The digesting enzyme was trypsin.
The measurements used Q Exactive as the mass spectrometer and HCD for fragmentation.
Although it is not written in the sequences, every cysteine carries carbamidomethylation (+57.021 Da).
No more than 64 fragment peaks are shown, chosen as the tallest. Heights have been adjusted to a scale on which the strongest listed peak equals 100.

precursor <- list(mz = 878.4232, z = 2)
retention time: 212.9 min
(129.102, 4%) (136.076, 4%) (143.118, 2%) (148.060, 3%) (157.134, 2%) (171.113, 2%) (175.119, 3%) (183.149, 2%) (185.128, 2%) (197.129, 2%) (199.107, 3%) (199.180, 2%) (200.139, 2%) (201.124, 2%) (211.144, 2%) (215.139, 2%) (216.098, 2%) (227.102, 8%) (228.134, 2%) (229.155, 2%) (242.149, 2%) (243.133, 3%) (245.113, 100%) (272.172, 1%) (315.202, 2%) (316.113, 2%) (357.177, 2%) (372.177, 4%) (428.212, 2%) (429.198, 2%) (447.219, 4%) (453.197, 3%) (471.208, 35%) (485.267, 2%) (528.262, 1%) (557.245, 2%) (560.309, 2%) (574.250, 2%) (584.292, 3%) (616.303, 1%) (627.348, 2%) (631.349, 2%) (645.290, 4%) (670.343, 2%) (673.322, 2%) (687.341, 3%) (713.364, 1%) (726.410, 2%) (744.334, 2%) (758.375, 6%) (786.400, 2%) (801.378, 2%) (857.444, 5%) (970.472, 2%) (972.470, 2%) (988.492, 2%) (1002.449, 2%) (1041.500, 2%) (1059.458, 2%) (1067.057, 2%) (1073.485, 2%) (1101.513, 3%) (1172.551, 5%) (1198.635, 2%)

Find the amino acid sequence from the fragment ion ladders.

With m/z 878.4232 and charge 2+, the precursor has a neutral mass of 1754.832 Da.

For the y series, read from the C-terminus and start from water plus a proton (19.018):
y1 148.060: +129.042 = E
y2 245.113: +97.053 = P
y4 471.208: +226.095 = maybe E + P; order not shown
y5 584.292: +113.084 = L/I
Remainder from the last y ion to MH+: 1171.55 = a gap (residues unknown)

Stepping through the b ions from the N-terminus, beginning from a proton (1.007):
b2 243.133: +242.126 = maybe E + L/I, or K + N; order not shown
b3 372.177: +129.044 = E
b5 616.303: +244.126 = maybe F + P, or L/I + M; order not shown
b6 687.341: +71.038 = A
b7 758.375: +71.034 = A
b8 857.444: +99.069 = V
b9 972.470: +115.026 = D
b10 1101.513: +129.043 = E
b11 1172.551: +71.038 = A

The steps fix <242.126>E<244.126>AAVDEAL<226.095>PE, where a mass stands for residues that they leave open. L stands for leucine or isoleucine, which have the same mass.

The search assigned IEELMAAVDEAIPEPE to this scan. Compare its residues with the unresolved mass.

Gap 242.126 -> IE (242.127)
Gap 244.126 -> LM (244.125)
Gap 226.095 -> PE (226.095)
The whole peptide comes to 1754.828 Da, against 1754.832 measured.

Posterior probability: 0.99
Explained peaks:
143.118 int. AV-CO
148.060 y(1)
157.134 int. AI-CO
171.113 int. AV
183.149 int. IP-CO
185.128 int. AI
211.144 int. IP
215.139 a(2)
227.102 y(2)-H2O
242.149 int. AAV
243.133 b(2)
245.113 y(2)
316.113 int. DEA
357.177 int. AAVD
372.177 b(3)
429.198 int. DEAI
453.197 y(4)-H2O
471.208 y(4)
584.292 y(5)
616.303 b(5)
687.341 b(6)
758.375 b(7)
857.444 b(8)
972.470 b(9)
1101.513 b(10)
1172.551 b(11)